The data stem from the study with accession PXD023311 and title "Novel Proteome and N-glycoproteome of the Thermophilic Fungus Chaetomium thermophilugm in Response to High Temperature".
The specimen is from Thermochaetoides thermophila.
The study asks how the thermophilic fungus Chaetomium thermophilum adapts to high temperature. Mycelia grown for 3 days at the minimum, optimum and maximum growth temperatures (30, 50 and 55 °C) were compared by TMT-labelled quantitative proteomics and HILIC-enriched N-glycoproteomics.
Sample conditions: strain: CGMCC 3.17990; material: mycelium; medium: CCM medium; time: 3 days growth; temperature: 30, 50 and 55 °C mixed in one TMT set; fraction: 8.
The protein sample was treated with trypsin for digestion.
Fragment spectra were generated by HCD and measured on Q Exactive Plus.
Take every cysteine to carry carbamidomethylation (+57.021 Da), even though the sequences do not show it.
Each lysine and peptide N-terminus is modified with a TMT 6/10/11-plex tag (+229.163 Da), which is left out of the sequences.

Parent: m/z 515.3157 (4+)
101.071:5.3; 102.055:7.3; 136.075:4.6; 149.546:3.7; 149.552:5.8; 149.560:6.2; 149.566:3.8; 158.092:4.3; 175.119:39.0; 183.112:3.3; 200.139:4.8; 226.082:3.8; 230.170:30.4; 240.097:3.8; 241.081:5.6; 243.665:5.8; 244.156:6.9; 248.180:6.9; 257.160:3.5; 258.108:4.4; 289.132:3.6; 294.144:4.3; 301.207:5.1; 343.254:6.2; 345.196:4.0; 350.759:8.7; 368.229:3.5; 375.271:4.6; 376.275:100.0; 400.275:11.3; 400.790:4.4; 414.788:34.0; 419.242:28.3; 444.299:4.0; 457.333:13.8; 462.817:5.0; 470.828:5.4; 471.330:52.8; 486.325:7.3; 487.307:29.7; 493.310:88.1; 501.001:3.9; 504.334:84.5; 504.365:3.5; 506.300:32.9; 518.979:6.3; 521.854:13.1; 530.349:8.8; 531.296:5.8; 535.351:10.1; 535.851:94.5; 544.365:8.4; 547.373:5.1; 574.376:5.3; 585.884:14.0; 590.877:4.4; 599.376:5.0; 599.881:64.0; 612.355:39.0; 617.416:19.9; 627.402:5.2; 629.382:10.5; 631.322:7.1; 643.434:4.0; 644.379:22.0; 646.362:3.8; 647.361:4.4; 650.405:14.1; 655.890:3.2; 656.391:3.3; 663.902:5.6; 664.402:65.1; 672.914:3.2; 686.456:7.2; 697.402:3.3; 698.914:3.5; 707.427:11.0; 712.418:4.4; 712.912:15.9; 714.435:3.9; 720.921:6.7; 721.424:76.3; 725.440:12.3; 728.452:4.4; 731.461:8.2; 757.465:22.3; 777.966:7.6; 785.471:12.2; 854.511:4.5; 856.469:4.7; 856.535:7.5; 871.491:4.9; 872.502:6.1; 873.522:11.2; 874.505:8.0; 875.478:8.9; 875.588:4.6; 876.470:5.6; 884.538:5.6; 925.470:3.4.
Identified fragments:
ion	m/z
y1	376.275
y2	504.334
y3	617.416
y4	731.461
b1	343.254
b2 2+	350.759
b3 2+	414.788
b4 2+	471.330
b5 2+	535.851
b6 2+	599.881
b7 2+	664.402
b8 2+	721.424
b9 2+	777.966
y2-H2O	486.325
y2-NH3	487.307
y2-NH3 2+	244.156
y4-NH3	714.435
b4-NH3 2+	462.817
b6-H2O 2+	590.877
b7-NH3 2+	655.890
b8-H2O 2+	712.418
b8-NH3 2+	712.912
int(EQ-H2O)	240.097
int(EQ)	258.108
int(KQLE)	728.452
immonium Q	101.071
immonium E	102.055
intact tag	230.170
b7-NH3 2+ 13C	656.391
Peptide matches:
- IKQLEQENLQK, very high, 99%
PTMs: only the fixed ones
Formula: C83[13C]12H163N20[15N]3O26
Error: -5.6 ppm
Matched intensity: 53%
Organism: Chaetomium thermophilum
Observed mass: 2057.234 Da